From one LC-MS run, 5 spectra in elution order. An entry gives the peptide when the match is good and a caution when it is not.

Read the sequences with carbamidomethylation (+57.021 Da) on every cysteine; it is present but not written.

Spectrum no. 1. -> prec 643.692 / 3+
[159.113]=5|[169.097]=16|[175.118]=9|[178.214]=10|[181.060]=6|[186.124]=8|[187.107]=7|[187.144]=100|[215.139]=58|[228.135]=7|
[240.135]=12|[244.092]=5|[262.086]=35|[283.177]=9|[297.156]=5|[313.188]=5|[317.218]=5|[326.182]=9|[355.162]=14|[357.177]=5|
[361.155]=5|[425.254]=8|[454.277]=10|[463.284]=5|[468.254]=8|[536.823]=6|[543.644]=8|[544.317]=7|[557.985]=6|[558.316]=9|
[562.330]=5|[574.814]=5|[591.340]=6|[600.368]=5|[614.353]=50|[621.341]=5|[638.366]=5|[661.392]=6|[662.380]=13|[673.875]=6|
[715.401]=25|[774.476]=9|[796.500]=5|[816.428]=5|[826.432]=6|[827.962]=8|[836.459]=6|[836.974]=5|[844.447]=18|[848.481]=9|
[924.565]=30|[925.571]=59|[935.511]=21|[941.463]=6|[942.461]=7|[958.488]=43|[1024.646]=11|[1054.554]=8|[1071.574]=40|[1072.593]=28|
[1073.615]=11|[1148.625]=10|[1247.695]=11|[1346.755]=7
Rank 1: VSAPARVVN[Deamidated]VSSVAHHIGK (more likely than not) or VSAPARVVNVSSVAHHIGK at M+1 (less likely)
The 1 Da shift has two readings: isotope or deamidation.
Peak identities (first sequence): 159.113 = y3²⁺ | 169.097 = b2-H2O | 186.124 = y2-H2O | 187.107 = b2 | 240.135 = b3-H2O | 317.218 = y3 | 454.277 = y4 | 468.254 = y9²⁺ | 557.985 = y16³⁺ | 558.316 = y16³⁺ isotope | 591.340 = y5 | 662.380 = y6 | 827.962 = y16-NH3²⁺ | 836.459 = y16²⁺ | 848.481 = y8 | 935.511 = y9

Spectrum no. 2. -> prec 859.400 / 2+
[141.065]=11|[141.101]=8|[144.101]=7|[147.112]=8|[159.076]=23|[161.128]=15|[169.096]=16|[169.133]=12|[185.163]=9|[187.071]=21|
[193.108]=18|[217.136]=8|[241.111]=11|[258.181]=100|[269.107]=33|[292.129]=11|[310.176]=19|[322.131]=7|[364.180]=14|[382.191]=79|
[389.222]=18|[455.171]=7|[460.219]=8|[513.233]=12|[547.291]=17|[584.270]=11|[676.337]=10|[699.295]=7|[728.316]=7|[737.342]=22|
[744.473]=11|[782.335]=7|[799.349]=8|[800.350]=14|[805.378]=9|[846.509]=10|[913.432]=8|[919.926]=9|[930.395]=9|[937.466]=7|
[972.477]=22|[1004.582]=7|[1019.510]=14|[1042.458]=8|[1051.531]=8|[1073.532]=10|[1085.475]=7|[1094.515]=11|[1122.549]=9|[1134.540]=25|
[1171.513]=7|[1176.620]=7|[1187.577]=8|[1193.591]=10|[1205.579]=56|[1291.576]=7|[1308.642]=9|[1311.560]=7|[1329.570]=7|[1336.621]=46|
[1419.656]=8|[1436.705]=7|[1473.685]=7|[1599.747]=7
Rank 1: unknown

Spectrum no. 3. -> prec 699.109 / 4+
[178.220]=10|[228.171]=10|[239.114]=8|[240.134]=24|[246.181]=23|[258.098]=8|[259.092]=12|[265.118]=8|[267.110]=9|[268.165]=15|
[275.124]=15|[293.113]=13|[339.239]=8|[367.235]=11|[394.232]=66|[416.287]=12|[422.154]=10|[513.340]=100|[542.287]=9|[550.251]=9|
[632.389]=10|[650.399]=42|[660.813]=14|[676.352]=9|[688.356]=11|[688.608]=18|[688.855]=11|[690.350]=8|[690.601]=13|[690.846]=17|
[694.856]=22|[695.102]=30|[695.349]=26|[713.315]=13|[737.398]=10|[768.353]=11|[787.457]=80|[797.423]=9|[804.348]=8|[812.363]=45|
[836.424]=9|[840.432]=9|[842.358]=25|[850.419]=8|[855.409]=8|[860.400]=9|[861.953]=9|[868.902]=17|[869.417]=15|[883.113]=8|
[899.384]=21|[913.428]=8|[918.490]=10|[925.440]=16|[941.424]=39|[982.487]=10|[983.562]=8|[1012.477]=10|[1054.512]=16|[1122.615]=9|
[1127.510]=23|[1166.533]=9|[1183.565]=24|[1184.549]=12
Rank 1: KEEYYEVLEHTSDILR[Deamidated]HHPGIVK (highly likely)
Modifications: citrullination on R16; Order not fixed by the main ion series: K1-Y4, T11-D13, G20-I21
Peak identities: 228.171 = y2-H2O | 239.114 = int HT | 240.134 = b2-H2O | 246.181 = y2 | 259.092 = int EE | 265.118 = int EY-CO | 267.110 = int EH | 268.165 = int PGI | 275.124 = int HH | 293.113 = int EY | 367.235 = int PGIV | 394.232 = y7²⁺ | 416.287 = y4 | 422.154 = int EEY | 513.340 = y5 | 550.251 = b4 | 650.399 = y6 | 660.813 = b10²⁺ | 694.856 = precursor-NH3⁴⁺ | 695.102 = precursor-NH3⁴⁺ isotope | 695.349 = precursor-NH3⁴⁺ 2nd isotope | 713.315 = b5 | 787.457 = y7 | 797.423 = y14-NH3²⁺ | 812.363 = b13²⁺ | 842.358 = b6 | 860.400 = b14-NH3²⁺ | 861.953 = y15-NH3²⁺ | 868.902 = b14²⁺ | 883.113 = b22³⁺ | 913.428 = a7 | 918.490 = y16-NH3²⁺ | 925.440 = b15²⁺ | 941.424 = b7 | 1054.512 = b8 | 1166.533 = b9-NH3 | 1183.565 = b9

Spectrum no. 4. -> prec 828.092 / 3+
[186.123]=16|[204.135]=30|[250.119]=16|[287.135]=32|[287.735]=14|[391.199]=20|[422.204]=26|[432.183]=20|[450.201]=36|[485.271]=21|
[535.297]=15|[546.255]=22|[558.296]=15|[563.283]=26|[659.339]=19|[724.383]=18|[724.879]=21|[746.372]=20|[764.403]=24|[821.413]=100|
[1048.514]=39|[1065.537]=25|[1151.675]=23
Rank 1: TANYLISIDPTNLSRGGEN[Deamidated]FIGK at M+1 (about even) or TANYLISIDPTN[Deamidated]LSRGGENFIGK at M+1 (less likely)
Peak identities (first sequence): 186.123 = y2-H2O | 204.135 = y2 | 287.135 = b3 | 391.199 = int NYL | 422.204 = a4 | 432.183 = b4-H2O | 450.201 = b4 | 546.255 = b5-NH3 | 563.283 = b5 | 659.339 = b6-NH3 | 746.372 = b7-NH3 | 1048.514 = y10-NH3 | 1065.537 = y10

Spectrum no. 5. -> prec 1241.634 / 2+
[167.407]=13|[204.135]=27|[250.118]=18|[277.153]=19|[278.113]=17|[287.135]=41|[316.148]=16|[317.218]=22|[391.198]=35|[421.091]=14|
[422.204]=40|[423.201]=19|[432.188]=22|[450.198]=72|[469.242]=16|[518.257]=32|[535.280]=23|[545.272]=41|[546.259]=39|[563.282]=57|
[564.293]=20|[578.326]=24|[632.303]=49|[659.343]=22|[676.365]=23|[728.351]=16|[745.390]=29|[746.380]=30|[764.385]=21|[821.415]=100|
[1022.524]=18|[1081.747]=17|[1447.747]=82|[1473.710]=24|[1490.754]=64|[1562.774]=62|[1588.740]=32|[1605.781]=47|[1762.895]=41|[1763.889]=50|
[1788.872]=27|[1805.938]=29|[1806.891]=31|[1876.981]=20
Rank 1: TANYLISIDPTN[Deamidated]LSRGGENFIGK at M+1 (highly likely)
Modifications: deamidation on N12; Order not fixed by the main ion series: T1-N3, S7-I8, P10-R15, G17-E18, N19-F20, G22-K23
Peak identities: 204.135 = y2 | 250.118 = int NY-CO | 277.153 = int YL | 278.113 = int NY | 287.135 = b3 | 316.148 = int SID | 317.218 = y3 | 391.198 = int NYL | 422.204 = a4 | 432.188 = b4-H2O | 450.198 = b4 | 545.272 = b5-H2O | 546.259 = b5-NH3 | 563.282 = b5 | 578.326 = y5 | 659.343 = b6-NH3 | 676.365 = b6 | 745.390 = b7-H2O | 746.380 = b7-NH3 | 764.385 = y7 | 821.415 = y8 | 1490.754 = y14 | 1588.740 = y15-NH3 | 1605.781 = y15 | 1788.872 = y17-NH3

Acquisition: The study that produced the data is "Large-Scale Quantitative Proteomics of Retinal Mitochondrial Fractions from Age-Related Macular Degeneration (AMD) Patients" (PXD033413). The sample under study is from Homo sapiens. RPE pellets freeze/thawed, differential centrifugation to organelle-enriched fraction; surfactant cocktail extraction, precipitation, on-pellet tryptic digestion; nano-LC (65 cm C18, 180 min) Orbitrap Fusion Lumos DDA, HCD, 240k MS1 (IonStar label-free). Protease used: trypsin. The instrument in this experiment was Orbitrap Fusion Lumos.